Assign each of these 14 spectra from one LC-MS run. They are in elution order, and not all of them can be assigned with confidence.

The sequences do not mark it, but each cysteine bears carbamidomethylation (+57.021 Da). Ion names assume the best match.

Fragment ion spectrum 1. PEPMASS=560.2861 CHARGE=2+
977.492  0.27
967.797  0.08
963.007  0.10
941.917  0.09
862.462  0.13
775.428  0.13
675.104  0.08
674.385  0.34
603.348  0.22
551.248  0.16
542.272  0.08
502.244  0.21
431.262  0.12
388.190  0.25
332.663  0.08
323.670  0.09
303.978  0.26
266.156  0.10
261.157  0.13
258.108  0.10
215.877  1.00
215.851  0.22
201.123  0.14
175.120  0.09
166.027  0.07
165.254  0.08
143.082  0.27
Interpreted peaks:
143.08 b(2)
258.11 b(3)
261.16 y(2)
431.26 y(4)
603.35 y(6)
674.39 y(7)
775.43 y(8)
862.46 y(9)
977.49 y(10)
Likeliest peptide: AADSTATAAVNK (prob. 0.99)
Mods: none
Chemical formula: C45H78N14O19
Measured neutral mass: 1118.558 Da

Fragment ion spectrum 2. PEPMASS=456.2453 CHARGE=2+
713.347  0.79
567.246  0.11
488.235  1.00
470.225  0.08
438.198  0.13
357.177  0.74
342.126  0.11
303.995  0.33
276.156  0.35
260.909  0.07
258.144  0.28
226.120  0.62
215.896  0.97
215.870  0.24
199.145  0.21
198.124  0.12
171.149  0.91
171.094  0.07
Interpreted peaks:
171.15 a(2)
198.12 int PQ-CO
199.15 b(2)
226.12 int PQ
258.14 y(2)-H2O
276.16 y(2)
357.18 y(6)^2
438.20 int PQPD
470.23 y(4)-H2O
488.24 y(4)
713.35 y(6)
Likeliest peptide: VVPQPDEK (prob. 0.90)
Mods: none
Chemical formula: C40H66N10O14
Measured neutral mass: 910.476 Da

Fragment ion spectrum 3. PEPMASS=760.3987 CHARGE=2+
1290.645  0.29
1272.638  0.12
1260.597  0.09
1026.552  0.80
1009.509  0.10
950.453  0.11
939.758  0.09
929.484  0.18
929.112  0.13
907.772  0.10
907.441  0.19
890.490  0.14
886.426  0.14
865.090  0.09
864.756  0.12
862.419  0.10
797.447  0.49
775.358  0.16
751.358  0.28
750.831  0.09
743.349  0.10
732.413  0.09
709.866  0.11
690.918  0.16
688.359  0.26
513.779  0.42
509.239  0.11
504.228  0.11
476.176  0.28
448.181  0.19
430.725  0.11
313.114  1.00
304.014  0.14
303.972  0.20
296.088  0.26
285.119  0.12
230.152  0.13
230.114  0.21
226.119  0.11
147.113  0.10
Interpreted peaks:
147.11 y(1)
230.15 b(2)
709.87 y(13)^2
732.41 y(6)
890.49 y(8)
1260.60 b(12)
1272.64 y(12)-H2O
1290.65 y(12)
Likeliest peptide: TKGEDVSALETELK (prob. 0.90)
Mods: none
Chemical formula: C64H110N16O26
Measured neutral mass: 1518.783 Da

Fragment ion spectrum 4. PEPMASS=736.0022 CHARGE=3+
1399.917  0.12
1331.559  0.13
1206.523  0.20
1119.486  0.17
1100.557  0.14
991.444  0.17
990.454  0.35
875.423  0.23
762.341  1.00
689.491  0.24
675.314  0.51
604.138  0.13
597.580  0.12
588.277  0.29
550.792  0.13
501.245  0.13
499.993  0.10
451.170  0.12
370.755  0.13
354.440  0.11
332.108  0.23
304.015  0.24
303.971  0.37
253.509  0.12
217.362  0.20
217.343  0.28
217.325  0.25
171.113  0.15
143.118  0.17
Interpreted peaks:
143.12 a(2)
171.11 b(2)
332.11 int SED
501.25 y(3)
588.28 y(4)
675.31 y(5)
762.34 y(6)
875.42 y(7)
990.45 y(8)
1119.49 y(9)
1206.52 y(10)
1331.56 b(13)
Likeliest peptide: GLQNTETANASEDLSSSYYR (prob. 0.90)
Mods: none
Chemical formula: C91H140N26O38
Measured neutral mass: 2204.985 Da

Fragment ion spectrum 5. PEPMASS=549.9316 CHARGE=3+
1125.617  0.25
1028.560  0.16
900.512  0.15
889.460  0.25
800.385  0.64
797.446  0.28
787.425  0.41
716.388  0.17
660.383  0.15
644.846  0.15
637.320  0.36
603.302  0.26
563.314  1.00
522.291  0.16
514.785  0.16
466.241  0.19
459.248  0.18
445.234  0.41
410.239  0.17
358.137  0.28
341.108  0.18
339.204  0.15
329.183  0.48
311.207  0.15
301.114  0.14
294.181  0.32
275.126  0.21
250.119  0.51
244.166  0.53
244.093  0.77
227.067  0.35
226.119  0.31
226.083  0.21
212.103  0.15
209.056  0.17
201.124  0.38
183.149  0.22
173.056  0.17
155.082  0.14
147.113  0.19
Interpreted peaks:
147.11 y(1)
201.12 a(2)
244.17 y(2)
358.14 b(3)-H2O
514.79 y(9)^2
1028.56 y(9)
Likeliest peptide: DIM[Oxidation]EDAIEDKLDPK (prob. 0.60)
Measured neutral mass: 1646.773 Da
Further peaks fit a co-eluting peptide: DGQYDLDFK, 2+, precursor 550.75. Ions: b(2) 173.06, y(2) 294.18, b(3) 301.11, y(4) 522.29, y(5) 637.32, y(6) 800.39

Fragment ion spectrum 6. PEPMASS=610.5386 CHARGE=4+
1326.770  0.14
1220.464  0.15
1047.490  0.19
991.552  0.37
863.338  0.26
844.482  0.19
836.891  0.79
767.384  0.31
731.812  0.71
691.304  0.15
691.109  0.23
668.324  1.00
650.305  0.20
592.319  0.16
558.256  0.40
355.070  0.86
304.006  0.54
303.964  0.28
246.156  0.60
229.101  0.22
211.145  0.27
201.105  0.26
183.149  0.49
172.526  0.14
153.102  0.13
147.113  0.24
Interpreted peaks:
183.15 int PI-CO
211.15 int PI
246.16 y(2)
558.26 y(15)^3
650.31 b(7)-H2O
668.32 b(7)
691.30 y(6)
731.81 y(13)^2
767.38 b(8)
836.89 y(15)^2
863.34 y(8)
Likeliest peptide: HIMSAAGVPIIEGYHGDDQSDAR (prob. 0.90)
Mods: none
Chemical formula: C103H159N31O36S
Measured neutral mass: 2438.125 Da

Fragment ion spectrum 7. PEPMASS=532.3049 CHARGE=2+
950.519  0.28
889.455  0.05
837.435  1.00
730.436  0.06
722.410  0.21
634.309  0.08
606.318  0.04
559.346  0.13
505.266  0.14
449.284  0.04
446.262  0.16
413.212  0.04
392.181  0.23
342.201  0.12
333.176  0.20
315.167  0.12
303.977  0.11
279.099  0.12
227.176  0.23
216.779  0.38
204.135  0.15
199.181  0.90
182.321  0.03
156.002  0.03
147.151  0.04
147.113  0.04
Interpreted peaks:
147.11 y(1)
199.18 a(2)
204.14 y(2)
227.18 b(2)
279.10 int DY
315.17 y(3)-H2O
333.18 y(3)
342.20 b(3)
392.18 int IDY
446.26 y(4)
505.27 b(4)
559.35 y(5)
722.41 y(6)
837.44 y(7)
950.52 y(8)
Likeliest peptide: IIDYLLEGK (prob. 0.99)
Mods: none
Chemical formula: C50H82N10O15
Measured neutral mass: 1062.595 Da

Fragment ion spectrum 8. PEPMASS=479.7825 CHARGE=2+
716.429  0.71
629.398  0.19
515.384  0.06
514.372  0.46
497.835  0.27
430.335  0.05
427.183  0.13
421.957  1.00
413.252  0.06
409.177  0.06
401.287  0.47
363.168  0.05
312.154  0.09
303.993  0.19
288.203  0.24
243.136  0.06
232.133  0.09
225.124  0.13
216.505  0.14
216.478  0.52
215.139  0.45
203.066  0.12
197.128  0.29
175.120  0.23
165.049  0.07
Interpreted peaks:
175.12 y(1)
203.07 int SD
215.14 a(2)
225.12 b(2)-H2O
243.14 b(2)
288.20 y(2)
312.15 b(3)-H2O
401.29 y(3)
427.18 b(4)-H2O
514.37 y(4)
629.40 y(5)
716.43 y(6)
Likeliest peptide: ELSDIILR (prob. 0.99)
Mods: none
Chemical formula: C42H75N11O14
Measured neutral mass: 957.550 Da

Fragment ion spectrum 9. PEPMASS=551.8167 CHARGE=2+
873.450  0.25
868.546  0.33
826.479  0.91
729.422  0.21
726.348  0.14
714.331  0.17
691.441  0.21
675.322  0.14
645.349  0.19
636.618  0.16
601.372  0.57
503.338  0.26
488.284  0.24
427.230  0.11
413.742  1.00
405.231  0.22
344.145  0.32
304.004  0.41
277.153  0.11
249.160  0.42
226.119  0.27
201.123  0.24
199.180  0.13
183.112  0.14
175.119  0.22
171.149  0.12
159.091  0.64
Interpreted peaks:
175.12 y(1)
226.12 int PQ
249.16 a(2)
277.15 b(2)
405.23 y(7)-NH3^2
413.74 y(7)^2
488.28 y(4)
601.37 y(5)
729.42 y(6)
826.48 y(7)
Likeliest peptide: YLPQLLAER (prob. 0.99)
Mods: none
Chemical formula: C51H83N13O14
Measured neutral mass: 1101.619 Da

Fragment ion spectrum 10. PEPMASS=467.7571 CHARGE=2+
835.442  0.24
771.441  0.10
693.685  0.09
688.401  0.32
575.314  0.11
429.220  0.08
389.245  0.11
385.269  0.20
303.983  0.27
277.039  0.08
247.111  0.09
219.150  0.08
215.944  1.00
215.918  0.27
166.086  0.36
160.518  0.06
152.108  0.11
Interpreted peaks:
247.11 b(2)
389.25 y(3)
575.31 y(4)
688.40 y(5)
771.44 y(6)-CH4SO
835.44 y(6)
Likeliest peptide: VM[Oxidation]LWELK (prob. 0.99)
Mods: oxidation on M2
Chemical formula: C44H71N9O11S
Measured neutral mass: 933.500 Da

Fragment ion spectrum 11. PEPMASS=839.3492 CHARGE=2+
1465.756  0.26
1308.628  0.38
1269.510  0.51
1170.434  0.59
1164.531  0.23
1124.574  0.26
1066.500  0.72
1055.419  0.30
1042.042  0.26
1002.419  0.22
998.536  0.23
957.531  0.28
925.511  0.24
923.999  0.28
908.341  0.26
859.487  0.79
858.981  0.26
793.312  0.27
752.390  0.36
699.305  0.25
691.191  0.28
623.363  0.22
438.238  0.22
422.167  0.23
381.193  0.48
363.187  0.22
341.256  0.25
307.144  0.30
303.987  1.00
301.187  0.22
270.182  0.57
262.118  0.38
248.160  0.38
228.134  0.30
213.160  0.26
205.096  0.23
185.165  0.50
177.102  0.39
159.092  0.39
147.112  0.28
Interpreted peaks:
147.11 y(1)
177.10 a(2)
205.10 b(2)
262.12 b(3)
307.14 y(2)
422.17 y(3)
793.31 y(6)
908.34 y(7)
1055.42 y(8)
1170.43 y(9)
1269.51 y(10)
Likeliest peptide: GFGFVDFDNEQDCK (prob. 0.99)
Mods: only the fixed ones
Chemical formula: C73H100N18O26S
Measured neutral mass: 1676.684 Da

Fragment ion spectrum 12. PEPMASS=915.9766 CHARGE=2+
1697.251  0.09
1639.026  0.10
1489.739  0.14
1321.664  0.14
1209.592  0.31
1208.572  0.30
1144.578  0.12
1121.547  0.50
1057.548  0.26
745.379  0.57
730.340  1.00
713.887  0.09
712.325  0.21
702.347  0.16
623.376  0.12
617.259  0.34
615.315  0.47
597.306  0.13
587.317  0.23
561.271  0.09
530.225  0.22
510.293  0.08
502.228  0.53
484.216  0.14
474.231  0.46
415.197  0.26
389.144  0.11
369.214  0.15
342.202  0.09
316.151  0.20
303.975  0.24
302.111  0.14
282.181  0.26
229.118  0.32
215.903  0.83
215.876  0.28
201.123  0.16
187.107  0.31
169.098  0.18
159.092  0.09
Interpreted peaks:
201.12 a(2)
229.12 b(2)
282.18 int LPA
342.20 b(3)
369.21 int PALS
510.29 b(5)
561.27 y(10)^2
623.38 b(6)
745.38 y(14)^2
1057.55 y(10)-CH4SO
1121.55 y(10)
1144.58 y(11)-CH4SO
1208.57 y(11)
1321.66 y(12)
1489.74 y(14)
Likeliest peptide: VELPALSPTMQM[Oxidation]GTIAR (prob. 0.50); alternatively VELPALSPTM[Oxidation]QMGTIAR (prob. 0.40)
Positional isomers that this scan does not fully resolve.
Measured neutral mass: 1829.939 Da

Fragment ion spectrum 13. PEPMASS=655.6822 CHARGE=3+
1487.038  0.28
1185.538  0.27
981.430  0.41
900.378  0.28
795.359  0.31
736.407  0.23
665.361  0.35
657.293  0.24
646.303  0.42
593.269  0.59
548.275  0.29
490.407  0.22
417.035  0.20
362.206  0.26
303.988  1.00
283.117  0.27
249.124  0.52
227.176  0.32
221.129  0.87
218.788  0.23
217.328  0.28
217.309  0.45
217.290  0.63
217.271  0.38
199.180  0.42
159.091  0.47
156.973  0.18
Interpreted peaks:
199.18 a(2)
227.18 b(2)
548.28 y(10)^2
665.36 y(6)
736.41 y(7)
Likeliest peptide: IIVTPATSSPDFAGVSFQK (prob. 0.60)
Measured neutral mass: 1964.025 Da

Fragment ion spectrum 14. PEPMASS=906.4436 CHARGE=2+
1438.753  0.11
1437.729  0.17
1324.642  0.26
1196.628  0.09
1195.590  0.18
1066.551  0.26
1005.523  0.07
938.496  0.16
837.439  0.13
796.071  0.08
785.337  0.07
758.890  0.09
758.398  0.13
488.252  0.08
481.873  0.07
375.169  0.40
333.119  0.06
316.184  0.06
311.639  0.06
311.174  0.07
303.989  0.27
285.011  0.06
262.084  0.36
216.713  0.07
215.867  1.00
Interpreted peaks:
262.08 b(2)
375.17 b(3)
488.25 b(4)
785.34 b(7)-H2O
837.44 y(7)
938.50 y(8)
1066.55 y(10)
1195.59 y(11)
1324.64 y(12)
1437.73 y(13)
Likeliest peptide: NM[Oxidation]LLEEGATGLYDTIR (prob. 0.90)
Mods: oxidation on M2
Chemical formula: C77H126N20O28S
Measured neutral mass: 1810.873 Da

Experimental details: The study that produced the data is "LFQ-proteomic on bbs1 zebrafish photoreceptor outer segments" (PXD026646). The sample under study is from Danio rerio. Outer segments isolated from dissected retinae, sucrose gradient enrichment, iST kit digestion (trypsin), iRT spike-in; nanoLC C18 (M-Class) on Q Exactive HF-X, DDA top20 HCD, label-free quantification. Experimental condition: material: photoreceptor outer segments (retina); genotype: bbs1 knockout; time: adult, 5 months; extract: sucrose gradient enriched outer segments. Proteolytic enzyme: trypsin. Dissociation method: HCD.